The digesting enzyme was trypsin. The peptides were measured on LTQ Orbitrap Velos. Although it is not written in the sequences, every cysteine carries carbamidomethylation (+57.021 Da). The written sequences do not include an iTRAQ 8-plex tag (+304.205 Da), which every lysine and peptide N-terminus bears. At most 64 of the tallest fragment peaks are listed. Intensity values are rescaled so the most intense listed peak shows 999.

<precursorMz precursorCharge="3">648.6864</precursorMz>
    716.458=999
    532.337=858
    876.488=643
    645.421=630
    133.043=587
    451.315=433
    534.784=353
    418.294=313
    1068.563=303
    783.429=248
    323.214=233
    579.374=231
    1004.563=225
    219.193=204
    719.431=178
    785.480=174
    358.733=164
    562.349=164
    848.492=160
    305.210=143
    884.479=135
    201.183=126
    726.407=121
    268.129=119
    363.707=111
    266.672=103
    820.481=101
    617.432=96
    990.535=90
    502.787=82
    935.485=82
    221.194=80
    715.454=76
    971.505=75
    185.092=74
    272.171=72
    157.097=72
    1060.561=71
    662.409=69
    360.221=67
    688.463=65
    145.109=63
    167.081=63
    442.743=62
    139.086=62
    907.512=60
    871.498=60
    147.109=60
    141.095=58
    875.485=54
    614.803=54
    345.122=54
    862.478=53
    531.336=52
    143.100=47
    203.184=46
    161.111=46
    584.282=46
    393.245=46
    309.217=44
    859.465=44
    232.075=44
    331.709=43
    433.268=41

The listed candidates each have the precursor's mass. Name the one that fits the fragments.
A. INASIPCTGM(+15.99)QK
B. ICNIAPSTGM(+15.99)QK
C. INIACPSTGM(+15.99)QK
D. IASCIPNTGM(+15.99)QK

C
Match counts for b and y ions: 10 for A, 13 for B, 17 for C and 9 for D.

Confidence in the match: 99%
Fragment matches: immonium C(cam) = 133.043; internal PS-CO = 157.097; internal PS-H2O = 167.081; internal PS = 185.092; internal AC = 232.075; intact tag = 305.210; y(3)-CH4SO²⁺ = 331.709; internal CPS = 345.122; y(3)²⁺ = 363.707; b(1) = 418.294; y(5)²⁺ = 442.743; y(1) = 451.315; y(7)-CH4SO²⁺ = 502.787; b(2) = 532.337; y(7)²⁺ = 534.784; y(2)-NH3 = 562.349; y(2) = 579.374; y(8)²⁺ = 614.803; a(3) = 617.432; b(3) = 645.421; y(3)-CH4SO = 662.409; a(4) = 688.463; b(4) = 716.458; y(4)-CH4SO = 719.431; y(3) = 726.407; y(4) = 783.429; y(5)-CH4SO = 820.481; a(5) = 848.492; b(5)-NH3 = 859.465; b(5) = 876.488; y(5) = 884.479; y(6)-CH4SO = 907.512; y(6) = 971.505; y(7)-CH4SO = 1004.563; b(7) = 1060.561; y(7) = 1068.563